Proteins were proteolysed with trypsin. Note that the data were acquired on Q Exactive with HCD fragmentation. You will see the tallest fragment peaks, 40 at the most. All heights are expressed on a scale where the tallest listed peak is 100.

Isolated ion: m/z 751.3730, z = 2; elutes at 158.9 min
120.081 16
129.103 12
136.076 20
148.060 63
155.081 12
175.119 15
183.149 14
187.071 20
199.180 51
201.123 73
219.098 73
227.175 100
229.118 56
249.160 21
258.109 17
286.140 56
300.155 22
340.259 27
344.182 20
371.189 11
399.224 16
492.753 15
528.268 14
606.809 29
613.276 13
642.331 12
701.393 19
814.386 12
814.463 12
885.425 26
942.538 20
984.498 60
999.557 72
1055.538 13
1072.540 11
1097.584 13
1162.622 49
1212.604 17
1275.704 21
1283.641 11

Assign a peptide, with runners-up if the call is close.
  DLGLENKDVLDAAE, 0.99

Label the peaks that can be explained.
a2 = 201.12, y2 = 219.10, y1 = 148.06, b9 = 984.50, b2 = 229.12, b3 = 286.14, b11^2+ = 606.81, b8 = 885.43, int(GLE) = 300.16, int(DA) = 187.07, int(DAA) = 258.11, b11 = 1212.60, b4 = 399.22, b9^2+ = 492.75, b5 = 528.27, b10 = 1097.58, b12^2+ = 642.33, b12 = 1283.64, int(LDAA) = 371.19

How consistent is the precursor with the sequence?
Computed m/z 751.3727, giving +0.5 ppm error.